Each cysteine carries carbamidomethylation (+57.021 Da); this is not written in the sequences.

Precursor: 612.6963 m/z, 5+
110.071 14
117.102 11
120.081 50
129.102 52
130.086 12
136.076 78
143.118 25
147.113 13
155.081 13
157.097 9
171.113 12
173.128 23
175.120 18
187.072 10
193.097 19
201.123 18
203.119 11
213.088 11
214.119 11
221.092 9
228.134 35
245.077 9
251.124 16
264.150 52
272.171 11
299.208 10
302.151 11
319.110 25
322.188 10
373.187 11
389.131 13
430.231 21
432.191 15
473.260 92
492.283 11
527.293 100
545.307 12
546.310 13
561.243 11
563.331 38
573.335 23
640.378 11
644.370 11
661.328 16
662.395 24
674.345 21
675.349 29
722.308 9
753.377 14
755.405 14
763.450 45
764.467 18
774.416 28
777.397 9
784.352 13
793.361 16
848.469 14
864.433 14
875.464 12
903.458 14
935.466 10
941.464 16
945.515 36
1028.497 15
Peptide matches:
#1 VQAENDFGKGPEPDTIIGYSGEDLPSAPR (90%)
PTMs: none
Molecular formula: C133H203N35O48
Theoretical neutral mass: 3058.4520 Da
Mass error: -2.2 ppm
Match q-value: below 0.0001
Protein: Neurofascin (Nfasc, Q810U3)
Location: 801-829
Taxon: Mus musculus
Neutral mass: 3058.445 Da
Marked peaks: 120.081 immonium F, 136.076 immonium Y, 175.120 y_1+, 228.134 b_2+, 264.150 y_5++, 272.171 y_2+, 389.131 int. SGED, 527.293 y_5+, 640.378 y_6+, 755.405 y_7+, 784.352 b_15-H2O++, 793.361 b_15++, 941.464 y_9+, 1028.497 y_10+

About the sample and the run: Species in the dataset: Homo sapiens and Mus musculus. The sample was digested using trypsin. Fragmentation: HCD.